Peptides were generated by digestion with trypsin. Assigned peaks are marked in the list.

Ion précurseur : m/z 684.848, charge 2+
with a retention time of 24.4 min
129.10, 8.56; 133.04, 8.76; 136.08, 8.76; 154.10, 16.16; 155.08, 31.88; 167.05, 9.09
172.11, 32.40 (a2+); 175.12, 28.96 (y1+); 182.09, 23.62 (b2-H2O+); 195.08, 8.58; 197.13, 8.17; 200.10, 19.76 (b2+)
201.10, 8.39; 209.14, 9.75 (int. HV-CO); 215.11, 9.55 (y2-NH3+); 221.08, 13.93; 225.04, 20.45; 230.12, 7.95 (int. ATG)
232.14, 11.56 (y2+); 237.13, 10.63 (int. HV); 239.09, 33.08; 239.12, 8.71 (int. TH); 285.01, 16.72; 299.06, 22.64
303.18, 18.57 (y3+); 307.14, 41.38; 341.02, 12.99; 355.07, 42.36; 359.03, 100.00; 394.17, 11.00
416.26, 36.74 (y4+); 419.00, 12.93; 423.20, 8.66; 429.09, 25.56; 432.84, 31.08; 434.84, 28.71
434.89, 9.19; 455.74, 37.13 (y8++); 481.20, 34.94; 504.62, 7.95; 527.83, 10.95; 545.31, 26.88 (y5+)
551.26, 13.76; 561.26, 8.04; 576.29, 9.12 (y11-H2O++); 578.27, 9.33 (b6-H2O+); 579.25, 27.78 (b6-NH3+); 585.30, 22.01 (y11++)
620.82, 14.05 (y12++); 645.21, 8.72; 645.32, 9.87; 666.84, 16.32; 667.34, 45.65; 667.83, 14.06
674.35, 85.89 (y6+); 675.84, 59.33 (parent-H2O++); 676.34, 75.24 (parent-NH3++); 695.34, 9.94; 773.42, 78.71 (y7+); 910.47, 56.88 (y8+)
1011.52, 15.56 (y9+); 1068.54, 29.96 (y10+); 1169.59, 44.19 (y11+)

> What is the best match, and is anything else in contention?
QATGTHVEEIAGR
Confidence in the match: 99%

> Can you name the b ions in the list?
b2.

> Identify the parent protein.
Calcium-transporting ATPase (PTSG_06645, F2UFK8, Salpingoeca rosetta), residues 137 to 149.